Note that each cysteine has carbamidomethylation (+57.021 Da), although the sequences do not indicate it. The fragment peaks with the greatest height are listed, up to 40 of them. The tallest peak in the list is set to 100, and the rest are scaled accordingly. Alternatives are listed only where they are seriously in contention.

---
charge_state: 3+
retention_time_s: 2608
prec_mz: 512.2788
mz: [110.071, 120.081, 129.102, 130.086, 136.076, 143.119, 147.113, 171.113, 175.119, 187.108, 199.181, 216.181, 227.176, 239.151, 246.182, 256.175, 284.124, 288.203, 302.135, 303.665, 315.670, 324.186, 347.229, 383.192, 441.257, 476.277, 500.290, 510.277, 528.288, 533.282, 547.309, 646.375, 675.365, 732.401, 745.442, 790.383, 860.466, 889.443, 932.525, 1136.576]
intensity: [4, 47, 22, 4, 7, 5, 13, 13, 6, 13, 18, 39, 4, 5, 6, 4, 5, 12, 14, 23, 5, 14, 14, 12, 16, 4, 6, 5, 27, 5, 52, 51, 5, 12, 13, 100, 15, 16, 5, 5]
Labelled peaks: y1 147.113, y2 246.182, y3 347.229, y4 476.277, y5 547.309, y6 646.375, y7 745.442, y8 860.466, b2 256.175, b4 441.257, b5 528.288, b6 675.365, b7 790.383, b8 889.443, y1-H2O 129.102, y1-NH3 130.086, b2-NH3 239.151, b5-H2O 510.277, int(VA-CO) 143.119, int(VA) 171.113, int(AET-H2O) 284.124, int(AET) 302.135, imm F 120.081
Top candidate: VRGQSFDVVAETVK
How sure: very high, 99%
Runners-up: nothing close
Mods: none; Intensity explained: 71%; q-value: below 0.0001; Taxon: Streptococcus mutans; Precursor neutral mass: 1533.815 Da

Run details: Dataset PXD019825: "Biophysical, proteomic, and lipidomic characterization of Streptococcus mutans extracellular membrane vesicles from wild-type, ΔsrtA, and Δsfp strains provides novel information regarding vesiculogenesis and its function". Taxonomy: Streptococcus mutans serotype C. The sample: material: cytoplasmic membrane; medium: Terleckyj defined medium; genotype: wild type. The proteins underwent trypsin digestion. Note that the instrument was Q Exactive HF.